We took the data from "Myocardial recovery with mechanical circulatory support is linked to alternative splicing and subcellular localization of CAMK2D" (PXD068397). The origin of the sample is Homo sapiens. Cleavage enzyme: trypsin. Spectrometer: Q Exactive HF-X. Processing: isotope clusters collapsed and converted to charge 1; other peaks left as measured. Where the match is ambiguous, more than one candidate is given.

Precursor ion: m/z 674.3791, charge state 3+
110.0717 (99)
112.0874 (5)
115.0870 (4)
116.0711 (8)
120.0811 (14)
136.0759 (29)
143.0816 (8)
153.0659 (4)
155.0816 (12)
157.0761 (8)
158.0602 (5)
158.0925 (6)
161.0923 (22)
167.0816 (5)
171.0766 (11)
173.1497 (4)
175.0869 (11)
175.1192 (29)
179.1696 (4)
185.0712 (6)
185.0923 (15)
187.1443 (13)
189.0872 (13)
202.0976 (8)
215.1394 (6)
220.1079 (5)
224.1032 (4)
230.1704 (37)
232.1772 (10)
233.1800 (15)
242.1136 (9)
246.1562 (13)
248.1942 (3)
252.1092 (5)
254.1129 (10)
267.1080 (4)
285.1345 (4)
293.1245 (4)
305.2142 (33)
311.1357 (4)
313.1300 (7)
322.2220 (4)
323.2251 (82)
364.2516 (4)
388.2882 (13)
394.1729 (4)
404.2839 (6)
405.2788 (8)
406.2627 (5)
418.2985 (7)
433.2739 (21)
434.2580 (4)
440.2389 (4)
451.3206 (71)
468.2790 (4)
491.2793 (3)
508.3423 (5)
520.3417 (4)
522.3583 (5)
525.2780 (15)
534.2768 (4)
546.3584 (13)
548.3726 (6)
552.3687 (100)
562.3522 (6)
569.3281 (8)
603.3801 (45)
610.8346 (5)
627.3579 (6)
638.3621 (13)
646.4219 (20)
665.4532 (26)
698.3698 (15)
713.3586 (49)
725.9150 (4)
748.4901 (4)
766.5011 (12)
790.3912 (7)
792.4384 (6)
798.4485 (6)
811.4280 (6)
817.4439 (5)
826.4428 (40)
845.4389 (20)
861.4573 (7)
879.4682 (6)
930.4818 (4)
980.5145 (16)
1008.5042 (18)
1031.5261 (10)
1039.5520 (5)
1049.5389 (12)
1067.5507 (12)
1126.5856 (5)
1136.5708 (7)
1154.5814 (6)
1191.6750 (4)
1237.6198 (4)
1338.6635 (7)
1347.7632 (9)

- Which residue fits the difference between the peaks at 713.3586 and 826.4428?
  The gap equals 113.0842 and corresponds to leucine or isoleucine (L/I), which has a residue mass of 113.0841.

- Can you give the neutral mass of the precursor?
  Neutral mass: 2020.115 Da; formula: (m/z − 1.00728) × 3.

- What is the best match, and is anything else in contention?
  TSPGRVDLPGSSTTLTK[TMTpro]
Confidence: 99%

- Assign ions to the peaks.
    112.0874 imm R-NH3
  161.0923 a2
  171.0766 b2-H2O
  189.0872 b2
  224.1032 internal-SPG-H2O
  242.1136 internal-SPG
  305.2142 whole tag
  451.3206 y1
  525.2780 b11-H2O++
  534.2768 b11++
  552.3687 y2
  638.3621 internal-PGRVDL
  665.4532 y3
  713.3586 b7
  748.4901 y4-H2O
  766.5011 y4
  798.4485 a8
  826.4428 b8
  980.5145 b10
  1039.5520 a11
  1049.5389 b11-H2O
  1067.5507 b11
  1126.5856 a12
  1136.5708 b12-H2O
  1154.5814 b12
  1237.6198 b13-H2O
  1338.6635 b14-H2O

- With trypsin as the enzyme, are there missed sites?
  The count is 1, after R5.

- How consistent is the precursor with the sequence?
  The theoretical value, m/z 674.3781, yields a relative error of +1.5 ppm.

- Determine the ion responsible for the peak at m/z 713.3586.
  The signal at m/z 713.3586 is annotated b7: the first 7 residues (TSPGRVD), charge 1+.